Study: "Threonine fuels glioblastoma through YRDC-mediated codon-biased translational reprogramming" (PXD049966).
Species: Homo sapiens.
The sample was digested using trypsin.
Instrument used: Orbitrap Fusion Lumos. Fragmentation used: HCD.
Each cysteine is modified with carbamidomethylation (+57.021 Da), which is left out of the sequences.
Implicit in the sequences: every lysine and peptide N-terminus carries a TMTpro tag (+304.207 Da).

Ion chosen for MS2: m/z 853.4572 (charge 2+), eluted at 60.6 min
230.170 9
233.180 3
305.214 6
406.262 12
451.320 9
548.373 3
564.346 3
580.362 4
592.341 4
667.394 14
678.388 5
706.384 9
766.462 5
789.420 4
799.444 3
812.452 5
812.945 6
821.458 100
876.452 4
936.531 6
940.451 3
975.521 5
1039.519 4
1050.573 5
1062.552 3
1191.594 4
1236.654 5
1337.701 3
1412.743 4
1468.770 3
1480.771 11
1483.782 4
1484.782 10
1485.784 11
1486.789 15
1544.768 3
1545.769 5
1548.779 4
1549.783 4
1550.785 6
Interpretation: TWNM(+15.99)SVSEK (prob. 99%)
Calculated monoisotopic mass: 1704.9002 Da; Precursor error: -0.2 ppm; Matched intensity: 66%; Backbone bonds with an ion: 7 of 8; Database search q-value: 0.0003; Protein: Threonine synthase-like 1 (THNSL1, Q8IYQ7); Protein's organism: Homo sapiens; Stretches of unproven order: M4-S5
Assignments:
intact tag 305.214
b1 406.262
y1 451.320
a2 564.346
y2 580.362
b2 592.341
y3 667.394
a3 678.388
b3 706.384
y4 766.462
b4-CH4SO 789.420
parent-CH4SO 2+ 821.458
b5-CH4SO 876.452
y6-CH4SO 936.531
b5 940.451
b6-CH4SO 975.521
b6 1039.519
y7-CH4SO 1050.573
b7-CH4SO 1062.552
b8-CH4SO 1191.594
y8-CH4SO 1236.654